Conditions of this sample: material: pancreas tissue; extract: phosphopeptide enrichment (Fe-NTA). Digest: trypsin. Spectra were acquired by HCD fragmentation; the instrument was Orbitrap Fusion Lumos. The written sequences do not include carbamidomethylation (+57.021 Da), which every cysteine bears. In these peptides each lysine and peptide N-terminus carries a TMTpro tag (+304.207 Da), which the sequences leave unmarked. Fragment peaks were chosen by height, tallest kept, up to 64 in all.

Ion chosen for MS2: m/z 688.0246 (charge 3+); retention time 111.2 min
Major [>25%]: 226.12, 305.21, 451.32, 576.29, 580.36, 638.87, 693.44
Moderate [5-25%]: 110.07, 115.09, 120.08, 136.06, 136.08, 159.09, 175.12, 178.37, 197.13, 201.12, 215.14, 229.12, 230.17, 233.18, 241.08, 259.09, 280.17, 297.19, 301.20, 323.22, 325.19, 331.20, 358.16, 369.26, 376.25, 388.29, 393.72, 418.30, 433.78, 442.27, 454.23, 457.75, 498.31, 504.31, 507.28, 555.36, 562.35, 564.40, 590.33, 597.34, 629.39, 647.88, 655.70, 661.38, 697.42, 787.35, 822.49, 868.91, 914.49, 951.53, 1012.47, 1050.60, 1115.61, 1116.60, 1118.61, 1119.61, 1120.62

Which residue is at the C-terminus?
That is lysine (K).

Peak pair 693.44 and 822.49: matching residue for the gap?
Measured gap 129.05 versus residue mass 129.04: a match to glutamate (E).

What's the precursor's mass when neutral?
Mass (neutral) 2061.052 Da, computed as (m/z − 1.00728) × 3.

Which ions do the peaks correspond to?
mz,ion
305.21,intact tag
325.19,int PQV
358.16,int VEE
451.32,y1
454.23,int PQVE
507.28,b2
562.35,y2-H2O
576.29,b3-H3PO4
580.36,y2
693.44,y3
787.35,b4
822.49,y4
914.49,b6-H3PO4
951.53,y5
1012.47,b6
1050.60,y6

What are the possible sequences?
SDS[Phospho]LPQVEELEK (0.95)

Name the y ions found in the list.
y1, y2, y3, y4, y5 and y6.

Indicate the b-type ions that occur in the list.
b2, b4 and b6.